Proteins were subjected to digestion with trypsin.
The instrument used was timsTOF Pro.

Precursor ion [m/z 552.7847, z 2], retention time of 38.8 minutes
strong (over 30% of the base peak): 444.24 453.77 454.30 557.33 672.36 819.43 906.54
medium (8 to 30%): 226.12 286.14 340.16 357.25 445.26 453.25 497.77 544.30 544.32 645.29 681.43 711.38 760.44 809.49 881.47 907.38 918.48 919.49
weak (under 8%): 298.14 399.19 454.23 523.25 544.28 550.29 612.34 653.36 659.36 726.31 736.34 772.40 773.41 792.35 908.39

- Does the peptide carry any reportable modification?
  No, none to report.

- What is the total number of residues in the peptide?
  10 residues in total.

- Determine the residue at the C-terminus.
  Lysine, written K.

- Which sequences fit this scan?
  GEVFDIPAEK
Chance of being right: 0.99

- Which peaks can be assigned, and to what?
  286.14: b3 | 298.14: internal-PAE | 444.24: y4 | 557.33: y5 | 672.36: y6 | 819.43: y7

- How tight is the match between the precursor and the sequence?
  Error +4.5 ppm vs. calculated m/z 552.7822.

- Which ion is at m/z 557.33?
  Peak m/z 557.33 -> y5: the last 5 residues (IPAEK), charge 1+.

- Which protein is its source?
  Tricorn protease homolog (DWW04_03340, A0A412ZIV9), residues 333 to 342 (not unique: other genes encoding it, 5).

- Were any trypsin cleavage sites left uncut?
  No, none.